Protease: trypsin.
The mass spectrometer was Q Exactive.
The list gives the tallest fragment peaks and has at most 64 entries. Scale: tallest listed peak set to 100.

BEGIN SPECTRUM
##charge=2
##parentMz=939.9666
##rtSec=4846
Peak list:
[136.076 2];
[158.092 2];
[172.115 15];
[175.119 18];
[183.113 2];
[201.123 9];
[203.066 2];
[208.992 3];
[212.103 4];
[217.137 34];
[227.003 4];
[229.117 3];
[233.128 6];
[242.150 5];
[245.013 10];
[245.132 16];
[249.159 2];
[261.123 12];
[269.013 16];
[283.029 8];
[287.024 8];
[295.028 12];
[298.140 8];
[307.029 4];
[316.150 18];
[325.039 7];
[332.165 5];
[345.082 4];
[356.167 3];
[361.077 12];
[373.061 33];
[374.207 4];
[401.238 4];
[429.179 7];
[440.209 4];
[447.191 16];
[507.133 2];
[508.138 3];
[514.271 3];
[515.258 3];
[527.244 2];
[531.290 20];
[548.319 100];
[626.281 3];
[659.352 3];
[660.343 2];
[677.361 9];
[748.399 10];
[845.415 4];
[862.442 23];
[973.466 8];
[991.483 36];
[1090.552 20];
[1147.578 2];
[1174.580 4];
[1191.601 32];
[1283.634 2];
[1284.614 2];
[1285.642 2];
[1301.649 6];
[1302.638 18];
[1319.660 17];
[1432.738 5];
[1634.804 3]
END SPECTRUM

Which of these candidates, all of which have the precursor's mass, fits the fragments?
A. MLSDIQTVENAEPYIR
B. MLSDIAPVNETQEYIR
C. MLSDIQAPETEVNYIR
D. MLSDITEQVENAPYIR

Select A (MLSDIQTVENAEPYIR). Ion types: b and y; matched: 14 for A, 8 for B, 9 for C and 10 for D.

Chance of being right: 0.99
Assignments: 175.12 (y1 +R), 548.32 (y4 +PYI), 677.36 (y5 +E), 748.40 (y6 +A), 862.44 (y7 +N), 991.48 (y8 +E), 1090.55 (y9 +V), 1191.60 (y10 +T), 1319.66 (y11 +Q), 1432.74 (y12 +I), 1634.80 (y14 +SD), 245.13 (b2 +ML), 332.17 (b3 +S), 447.19 (b4 +D), 158.09 (y1-NH3), 531.29 (y4-NH3), 659.35 (y5-H2O), 845.42 (y7-NH3), 973.47 (y8-H2O), 1174.58 (y10-NH3), 1301.65 (y11-H2O), 1302.64 (y11-NH3), 429.18 (b4-H2O), 217.14 (a2), 183.11 (int(LS-H2O)), 201.12 (int(LS)), 203.07 (int(SD)), 229.12 (int(DI)), 233.13 (int(PY-CO)), 242.15 (int(IQ)), 261.12 (int(PY)), 298.14 (int(AEP)), 316.15 (int(LSD)), 374.21 (int(PYI)), 136.08 (Imm-Y)